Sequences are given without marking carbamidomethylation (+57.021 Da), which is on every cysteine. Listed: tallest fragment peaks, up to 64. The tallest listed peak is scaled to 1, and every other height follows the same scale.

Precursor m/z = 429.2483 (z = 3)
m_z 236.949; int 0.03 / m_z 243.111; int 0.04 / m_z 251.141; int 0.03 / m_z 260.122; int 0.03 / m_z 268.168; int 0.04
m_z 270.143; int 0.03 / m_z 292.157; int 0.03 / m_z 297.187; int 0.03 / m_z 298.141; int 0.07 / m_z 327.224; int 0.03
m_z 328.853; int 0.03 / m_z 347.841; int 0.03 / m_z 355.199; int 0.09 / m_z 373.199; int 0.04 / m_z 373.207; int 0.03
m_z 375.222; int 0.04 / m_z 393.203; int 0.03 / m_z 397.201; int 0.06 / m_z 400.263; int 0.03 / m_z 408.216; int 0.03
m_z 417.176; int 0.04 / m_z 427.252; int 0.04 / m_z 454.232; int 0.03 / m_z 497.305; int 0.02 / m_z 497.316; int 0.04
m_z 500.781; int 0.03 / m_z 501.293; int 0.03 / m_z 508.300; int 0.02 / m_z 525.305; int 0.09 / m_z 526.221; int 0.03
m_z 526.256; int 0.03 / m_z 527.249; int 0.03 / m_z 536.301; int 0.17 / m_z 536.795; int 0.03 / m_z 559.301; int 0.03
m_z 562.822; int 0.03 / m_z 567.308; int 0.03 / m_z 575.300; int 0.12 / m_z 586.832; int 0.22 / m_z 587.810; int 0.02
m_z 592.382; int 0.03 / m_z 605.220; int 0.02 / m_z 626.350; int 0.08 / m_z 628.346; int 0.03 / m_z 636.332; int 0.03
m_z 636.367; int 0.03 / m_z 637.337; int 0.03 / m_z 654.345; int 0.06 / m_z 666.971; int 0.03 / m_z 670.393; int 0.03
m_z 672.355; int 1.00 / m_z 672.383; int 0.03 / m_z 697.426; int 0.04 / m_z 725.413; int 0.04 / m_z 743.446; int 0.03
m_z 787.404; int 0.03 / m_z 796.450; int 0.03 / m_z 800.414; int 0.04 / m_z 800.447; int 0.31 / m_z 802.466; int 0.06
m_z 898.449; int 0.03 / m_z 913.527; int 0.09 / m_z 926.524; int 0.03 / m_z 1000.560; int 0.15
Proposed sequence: ITASLKPAEVEK (confidence 0.99)
Monoisotopic mass: 1284.7289 Da; Bonds covered: 8 of 11; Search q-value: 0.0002; Measured neutral mass: 1284.723 Da
Marked peaks: internal TAS 260.122; b3-H2O 268.168; internal PAE 298.141; b4-H2O 355.199; b4 373.207; y3 375.222; y9²⁺ 500.781; y10²⁺ 536.301; y5 575.300; y11²⁺ 586.832; y6-H2O 654.345; y6 672.355; y7 800.447; y8 913.527; y9 1000.560

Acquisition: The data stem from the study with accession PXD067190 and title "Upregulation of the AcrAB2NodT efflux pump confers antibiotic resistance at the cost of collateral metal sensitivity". The sample material stems from Caulobacter vibrioides. Conditions of this sample: material: whole cells (total protein fraction). Digestion was done with trypsin. Recorded on timsTOF Pro.